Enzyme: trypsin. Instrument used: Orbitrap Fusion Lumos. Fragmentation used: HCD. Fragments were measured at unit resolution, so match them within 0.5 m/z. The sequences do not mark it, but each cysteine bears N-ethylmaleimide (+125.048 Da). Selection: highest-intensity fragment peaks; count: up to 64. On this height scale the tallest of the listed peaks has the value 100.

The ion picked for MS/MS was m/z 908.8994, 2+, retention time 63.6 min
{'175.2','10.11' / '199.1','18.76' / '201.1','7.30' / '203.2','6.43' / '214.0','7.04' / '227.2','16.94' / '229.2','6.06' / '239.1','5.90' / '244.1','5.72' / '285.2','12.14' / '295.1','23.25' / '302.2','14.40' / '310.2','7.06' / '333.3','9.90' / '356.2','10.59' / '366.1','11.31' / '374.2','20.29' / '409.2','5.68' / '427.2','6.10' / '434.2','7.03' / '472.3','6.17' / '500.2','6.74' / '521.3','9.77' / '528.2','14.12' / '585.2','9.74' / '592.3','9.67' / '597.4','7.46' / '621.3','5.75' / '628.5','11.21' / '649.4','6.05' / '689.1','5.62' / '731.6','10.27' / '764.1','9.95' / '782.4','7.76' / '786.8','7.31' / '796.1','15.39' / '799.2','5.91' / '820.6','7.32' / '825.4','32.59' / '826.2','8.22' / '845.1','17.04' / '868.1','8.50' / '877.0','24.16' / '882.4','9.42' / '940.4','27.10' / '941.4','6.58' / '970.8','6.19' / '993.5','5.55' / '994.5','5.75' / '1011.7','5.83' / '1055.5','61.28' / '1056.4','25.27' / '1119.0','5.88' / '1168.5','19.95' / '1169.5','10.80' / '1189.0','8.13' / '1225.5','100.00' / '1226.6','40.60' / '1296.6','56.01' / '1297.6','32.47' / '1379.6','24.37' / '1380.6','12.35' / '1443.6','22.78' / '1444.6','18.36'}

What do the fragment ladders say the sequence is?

The neutral mass is 1815.784 Da for the 2+ precursor at m/z 908.8994.

Take water plus a proton (19.018) as the start and read the y series from the C-terminus:
y1 175.2: +156.2 = R
y3 333.3: +158.1 = a mass that would fit A + S, or G + T
y4 434.2: +100.9 = T
y5 597.4: +163.2 = Y
y6 825.4: +228.0 = C(+125.05)
y7 940.4: +115.0 = D
y8 1055.5: +115.1 = D
y9 1168.5: +113.0 = L/I
y10 1225.5: +57.0 = G
y11 1296.6: +71.1 = A
y12 1443.6: +147.0 = maybe F, or M(+15.99)
Last y ion to whole peptide (MH+): 373.2 = an unread stretch

b ladder from the N-terminus, baseline proton = 1.007:
b2 227.2: +226.2 = a mass that would fit E + P, or L/I + L/I
b3 374.2: +147.0 = maybe F, or M(+15.99)
b4 521.3: +147.1 = maybe F, or M(+15.99)
b5 592.3: +71.0 = A
b6 649.4: +57.1 = G

Together the steps give <226.2><147.0><147.1>AGLDDCYT<158.1>R, with each open stretch written as its mass. L is written for L/I.

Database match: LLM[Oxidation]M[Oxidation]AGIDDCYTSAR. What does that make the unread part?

The gap of 226.2 is LL, calculated 226.168.
The gap of 147.0 is M[Oxidation], calculated 147.035.
The gap of 147.1 is M[Oxidation], calculated 147.035.
The gap of 158.1 is SA, calculated 158.069.
Its calculated mass is 1815.784 Da, and the precursor gives 1815.784.

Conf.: very strong
Assignments:
mz,ion
175.2,y1
333.3,y3
434.2,y4
597.4,y5
825.4,y6
940.4,y7
1055.5,y8
528.2,y8++
1168.5,y9
585.2,y9++
1225.5,y10
1296.6,y11
1443.6,y12
796.1,y13++
227.2,b2
374.2,b3
521.3,b4
592.3,b5
649.4,b6
229.2,y2-NH3
786.8,y13-H2O++
356.2,b3-H2O
199.1,a2
621.3,a6
826.2,y6 iso1
941.4,y7 iso1
1056.4,y8 iso1
1169.5,y9 iso1
1226.6,y10 iso1
1297.6,y11 iso1
1444.6,y12 iso1